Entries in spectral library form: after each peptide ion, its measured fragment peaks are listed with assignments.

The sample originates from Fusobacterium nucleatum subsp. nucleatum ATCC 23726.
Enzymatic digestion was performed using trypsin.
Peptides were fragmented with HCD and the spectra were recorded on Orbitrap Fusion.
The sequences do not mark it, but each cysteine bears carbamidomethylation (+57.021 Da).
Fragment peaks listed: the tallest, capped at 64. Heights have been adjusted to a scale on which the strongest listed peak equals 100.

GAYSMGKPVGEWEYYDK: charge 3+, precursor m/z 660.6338
159.092	23	imm(W)
167.093	32	?
169.134	25	?
173.451	25	?
186.124	100	?
187.108	38	?
191.086	13	?
197.129	12	?
207.113	13	?
209.104	9	?
215.103	23	?
223.108	23	?
234.124	48	?
240.135	10	?
246.182	16	?
247.108	9	?
251.103	17	?
257.162	13	?
258.146	20	?
262.120	14	?
262.141	30	y(2)
275.172	11	?
292.131	9	b(3)
308.173	11	?
316.130	15	?
342.158	13	?
356.173	9	?
362.173	15	?
383.194	19	internal PVGE
425.205	31	y(3)
444.241	9	?
456.744	14	?
530.280	14	?
542.276	10	?
566.259	10	?
570.269	17	?
588.269	38	y(4)
603.270	24	?
603.347	9	?
643.293	15	y(10) 2+
698.317	18	internal PVGEWE
716.353	16	?
717.318	22	y(5)
718.402	19	?
743.371	11	?
750.418	21	?
804.373	9	?
845.396	19	?
861.383	13	?
887.477	18	?
903.391	22	y(6)
912.483	20	?
914.417	11	?
921.487	9	?
932.430	16	?
958.516	10	?
974.441	15	?
1057.478	24	?
1059.548	11	?
1075.486	12	?
1089.457	39	y(8)
1139.474	12	?
1188.528	14	y(9)
1285.577	88	y(10)
P(correct): 99%

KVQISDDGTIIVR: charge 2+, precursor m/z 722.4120
129.102	68	?
136.076	21	?
147.113	13	?
149.172	8	?
157.134	6	?
158.093	5	y(1)-NH3
175.119	35	y(1)
183.149	12	?
195.113	10	?
197.129	13	?
199.144	9	?
199.181	9	internal II-CO
200.139	6	internal VQ-CO
201.124	7	internal IS
210.160	7	b(2)-H2O
211.144	6	b(2)-NH3
212.140	12	?
214.155	15	internal QI-CO
227.176	8	internal II
228.135	17	internal VQ
228.171	8	b(2)
233.093	7	?
234.145	18	?
235.108	13	?
242.150	11	internal QI
251.103	8	?
258.145	6	?
263.103	44	?
274.188	7	y(2)
279.098	13	?
299.172	6	?
303.214	9	?
311.208	6	?
312.229	6	?
338.219	14	b(3)-H2O
339.203	9	b(3)-NH3
347.230	14	?
356.230	13	b(3)
376.187	40	?
387.272	10	y(3)
419.245	6	?
441.319	9	?
494.262	6	?
500.357	6	y(4)
599.298	8	?
599.826	13	y(11)-H2O 2+
618.359	15	?
658.426	64	y(6)
704.367	8	?
733.385	12	?
773.453	35	y(7)
846.469	10	?
847.473	12	?
888.480	22	y(8)
917.498	8	?
918.500	12	?
975.512	100	y(9)
1031.560	10	?
1032.556	11	?
1088.596	57	y(10)
1198.642	10	y(11)-H2O
1199.631	23	y(11)-NH3
1216.654	41	y(11)
1315.724	27	y(12)
P(correct): 99%

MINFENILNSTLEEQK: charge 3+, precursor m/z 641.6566
158.100	13	?
171.113	12	?
172.116	34	?
173.455	59	?
183.113	12	?
199.108	13	?
201.124	11	?
203.121	37	?
215.139	14	internal TL
217.137	79	a(2)
228.135	25	internal IN
231.116	10	?
234.124	22	internal NF-CO
235.108	14	?
240.135	17	?
243.134	11	internal LE
245.132	25	b(2)
248.161	17	?
254.151	12	?
257.161	24	y(2)-H2O
258.145	36	y(2)-NH3
262.119	29	internal NF
275.172	22	y(2)
277.119	12	internal FE
280.112	14	?
285.120	13	?
327.203	12	?
345.214	100	?
357.178	11	internal ENI
359.175	36	b(3)
364.166	11	?
369.178	15	?
386.204	34	y(3)-H2O
391.162	38	internal NFE
398.204	11	?
404.215	20	y(3)
456.211	10	?
478.249	10	a(4)
492.282	24	?
505.205	17	internal NFEN
506.246	12	b(4)
513.315	22	?
515.248	14	y(4)-H2O
533.258	41	y(4)
618.289	20	?
635.287	16	b(5)
639.353	14	?
646.342	33	y(5)
704.326	26	?
726.385	24	?
732.304	18	b(6)-NH3
747.391	24	y(6)
749.331	29	b(6)
817.402	12	y(7)-NH3
834.422	43	y(7)
862.413	23	b(7)
873.453	16	?
874.455	19	?
930.457	11	y(8)-H2O
931.444	23	y(8)-NH3
948.465	68	y(8)
1033.483	13	?
1044.524	10	y(9)-NH3
1061.549	25	y(9)
P(correct): 99%

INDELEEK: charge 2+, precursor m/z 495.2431
102.055	9	imm(E)
120.081	9	?
129.102	45	y(1)-H2O
130.086	22	y(1)-NH3
136.076	14	?
147.113	51	y(1)
155.118	10	?
173.092	8	?
173.129	63	?
175.119	15	?
183.113	26	?
200.140	32	a(2)
201.087	13	?
201.124	33	?
202.083	38	?
211.108	13	b(2)-NH3
215.139	17	?
217.082	17	?
228.135	23	b(2)
230.078	24	?
240.135	15	?
243.134	18	?
245.077	21	?
258.145	55	y(2)-H2O
276.156	56	y(2)
288.120	20	?
297.156	13	?
312.156	9	?
315.167	24	a(3)
330.167	8	?
342.094	11	?
347.193	66	?
358.162	11	internal DEL
359.121	34	internal NDE
381.178	10	?
387.189	34	y(3)-H2O
399.188	8	?
405.199	19	y(3)
409.173	8	?
416.215	7	?
417.163	15	?
426.200	8	?
427.184	11	?
444.210	13	a(4)
455.178	8	b(4)-NH3
462.221	55	?
472.205	12	b(4)
513.232	8	?
517.274	8	?
518.283	25	y(4)
545.258	8	?
563.269	85	?
602.279	7	?
647.327	13	y(5)
676.354	38	?
747.329	10	?
762.354	19	y(6)
773.370	13	?
790.396	49	?
859.368	11	y(7)-NH3
859.423	7	?
860.396	18	?
876.393	32	y(7)
877.425	100	?
P(correct): 99%

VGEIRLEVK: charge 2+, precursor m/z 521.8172
102.055	11	imm(E)
110.071	6	?
120.081	23	?
129.102	49	a(2)
130.086	33	y(1)-NH3
136.076	9	?
141.102	4	?
147.113	49	y(1)
157.097	13	b(2)
173.454	10	?
183.113	4	?
197.129	3	?
201.124	9	internal EV-CO
219.149	17	?
226.119	7	?
228.171	4	y(2)-H2O
229.118	4	internal EV
237.135	4	?
244.093	3	?
246.181	35	y(2)
253.166	3	?
260.197	3	?
262.119	4	?
275.208	4	?
286.140	8	b(3)
295.185	3	?
357.214	3	y(3)-H2O
371.197	4	?
379.251	5	y(6) 2+
383.241	4	?
398.221	4	?
398.724	4	?
399.230	6	?
472.283	14	y(8) 2+
479.236	5	?
484.325	3	?
512.320	11	internal EIRL
550.263	8	?
555.326	14	b(5)
573.298	4	?
576.299	4	?
583.357	5	?
629.398	3	?
640.416	5	a(6)
641.362	5	?
644.336	5	?
644.411	7	y(5)
649.332	4	?
668.411	7	b(6)
670.390	3	?
698.384	25	?
741.388	7	?
757.494	19	y(6)
769.457	31	a(7)
795.436	9	?
797.453	100	b(7)
815.463	10	?
868.526	17	y(7)-H2O
886.536	11	y(7)
896.521	17	b(8)
914.535	3	?
925.547	10	y(8)-H2O
926.536	11	y(8)-NH3
943.558	67	y(8)
P(correct): 99%